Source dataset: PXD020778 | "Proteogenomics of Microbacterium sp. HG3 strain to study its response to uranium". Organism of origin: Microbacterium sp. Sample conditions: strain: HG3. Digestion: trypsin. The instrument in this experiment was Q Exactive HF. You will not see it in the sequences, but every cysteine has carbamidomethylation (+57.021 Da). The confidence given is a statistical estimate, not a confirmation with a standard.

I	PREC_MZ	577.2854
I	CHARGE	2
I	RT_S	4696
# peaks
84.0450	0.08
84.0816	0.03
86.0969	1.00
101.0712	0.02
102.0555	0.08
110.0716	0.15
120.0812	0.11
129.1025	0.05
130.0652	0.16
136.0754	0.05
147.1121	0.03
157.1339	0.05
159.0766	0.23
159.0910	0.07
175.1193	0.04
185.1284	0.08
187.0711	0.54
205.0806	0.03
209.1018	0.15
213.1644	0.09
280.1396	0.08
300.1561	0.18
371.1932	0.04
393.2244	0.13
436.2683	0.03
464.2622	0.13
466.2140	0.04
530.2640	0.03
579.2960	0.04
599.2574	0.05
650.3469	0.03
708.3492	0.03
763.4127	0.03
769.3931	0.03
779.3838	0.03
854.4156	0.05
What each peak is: 84.0450: imm. E-H2O, 86.0969: imm. L/I, 102.0555: imm. E, 110.0716: imm. H, 157.1339: int AL-CO, 159.0766: a2, 159.0910: imm. W, 185.1284: int AL, 187.0711: b2, 205.0806: y2, 209.1018: int AH, 280.1396: int AHA, 300.1561: b3, 371.1932: b4, 393.2244: int AIAH, 599.2574: y5, 763.4127: b8, 854.4156: y8
Best match: DALAIAHAWEG (firm, 99%)
Molecular formula: C52H76N14O16 | Calculated monoisotopic mass: 1152.5564 Da | Error: -0.1 ppm | Intensity explained: 76% | Cleavages seen: 6 of 10 | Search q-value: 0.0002 | Measured neutral mass: 1152.556 Da